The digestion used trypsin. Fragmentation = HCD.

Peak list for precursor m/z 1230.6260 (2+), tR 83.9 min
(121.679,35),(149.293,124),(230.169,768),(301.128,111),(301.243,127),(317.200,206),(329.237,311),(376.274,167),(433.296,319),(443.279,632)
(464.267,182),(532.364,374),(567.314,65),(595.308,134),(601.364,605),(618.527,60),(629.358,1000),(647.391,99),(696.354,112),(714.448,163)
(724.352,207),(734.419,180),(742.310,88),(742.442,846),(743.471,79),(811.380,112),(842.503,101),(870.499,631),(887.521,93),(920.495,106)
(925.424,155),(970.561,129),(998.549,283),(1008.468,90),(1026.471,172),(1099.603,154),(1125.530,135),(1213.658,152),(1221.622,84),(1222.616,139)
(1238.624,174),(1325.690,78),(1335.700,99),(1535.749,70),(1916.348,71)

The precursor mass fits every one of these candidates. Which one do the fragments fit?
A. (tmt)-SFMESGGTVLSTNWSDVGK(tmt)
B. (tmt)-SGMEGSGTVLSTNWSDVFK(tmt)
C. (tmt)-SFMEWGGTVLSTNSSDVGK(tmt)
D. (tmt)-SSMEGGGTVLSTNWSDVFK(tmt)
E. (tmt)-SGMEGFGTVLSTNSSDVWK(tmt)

A, that is, (tmt)-SFMESGGTVLSTNWSDVGK(tmt).

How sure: very high
Peak assignments: 230.169 (whole tag), 317.200 (b1), 376.274 (y1), 433.296 (y2), 464.267 (b2), 532.364 (y3), 567.314 (a3), 595.308 (b3), 647.391 (y4), 696.354 (a4), 724.352 (b4), 734.419 (y5), 811.380 (b5), 920.495 (y6), 925.424 (b7), 1008.468 (b8-H2O), 1026.471 (b8), 1125.530 (b9), 1221.622 (parent-H2O++), 1222.616 (y9), 1238.624 (b10), 1335.700 (y10)